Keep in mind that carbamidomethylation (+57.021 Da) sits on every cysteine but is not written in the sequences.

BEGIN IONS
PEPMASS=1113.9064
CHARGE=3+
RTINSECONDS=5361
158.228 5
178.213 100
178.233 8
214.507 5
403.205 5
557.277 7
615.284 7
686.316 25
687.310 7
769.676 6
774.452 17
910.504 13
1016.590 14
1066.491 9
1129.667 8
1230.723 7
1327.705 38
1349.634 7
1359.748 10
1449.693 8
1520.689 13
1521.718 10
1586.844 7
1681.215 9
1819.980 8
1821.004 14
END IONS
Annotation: b5 557.277, b6 686.316, y8 774.452, y16^2 910.504, y9 1016.590, b9 1066.491, y10 1129.667, y11 1230.723, y25^2 1327.705, y12 1359.748, b14 1449.693, b15 1520.689, y16 1819.980
Interpretation: APPYQEPPWGGPATAPYSLETLK[GG]GGTILGTR, probability 90%
PTMs: a diglycine remnant of ubiquitin on K23 | Theoretical neutral mass: 3338.6935 Da | Intensity explained: 48% | Bond coverage: 10 of 30 | Species: Homo sapiens | Neutral mass: 3338.697 Da | Order not shown by the fragments: A1-Q5, P7-W9, G10-T14, P16-L19, G24-R31

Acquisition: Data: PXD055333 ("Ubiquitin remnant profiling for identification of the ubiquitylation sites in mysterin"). Taxon: Homo sapiens. Sample details: strain: HEK293T; material: cells; genotype: mysterin RING finger mutant (H4014N) overexpression; extract: K-ε-GG ubiquitin remnant peptide enrichment. Enzyme: trypsin. The mass spectrometer used was Orbitrap Fusion Lumos, with HCD as the fragmentation method.